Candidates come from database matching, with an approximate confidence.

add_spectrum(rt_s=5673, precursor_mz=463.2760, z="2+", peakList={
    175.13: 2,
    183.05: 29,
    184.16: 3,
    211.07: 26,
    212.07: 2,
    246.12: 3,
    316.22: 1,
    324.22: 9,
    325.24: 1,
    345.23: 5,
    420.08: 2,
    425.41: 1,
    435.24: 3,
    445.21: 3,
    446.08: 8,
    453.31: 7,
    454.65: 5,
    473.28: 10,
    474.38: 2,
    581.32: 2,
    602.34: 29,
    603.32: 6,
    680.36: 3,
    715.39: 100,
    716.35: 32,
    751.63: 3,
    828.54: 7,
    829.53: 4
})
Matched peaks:
715.39,y6
716.35,y6 M+1
602.34,y5
183.05,a2
211.07,b2
473.28,y4
324.22,b3
453.31,b4
828.54,y7
603.32,y5 M+1
345.23,y3
829.53,y7 M+1
246.12,y2
435.24,b4-H2O
680.36,b6
751.63,b7
175.13,y1
474.38,y4 M+1
581.32,b5
Leading candidate: PILEQVAR
Confidence: low
Lower-ranked matches: PLLEQVAR [low]
Leucine and isoleucine cannot be told apart here.
Neutral mass: 924.537 Da

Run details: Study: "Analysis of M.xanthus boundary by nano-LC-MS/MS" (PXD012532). Species: Myxococcus xanthus DK 1622. Experimental condition: strain: DK1622; material: colony cells from interaction zone; medium: CTT agar (1.5%); pairing: wild type with wild type (non-boundary); genotype: wild type. Digestion: trypsin. Instrument: LTQ Orbitrap Velos; fragmentation: CID. Fragment masses are of low resolution, good to about 0.5 m/z.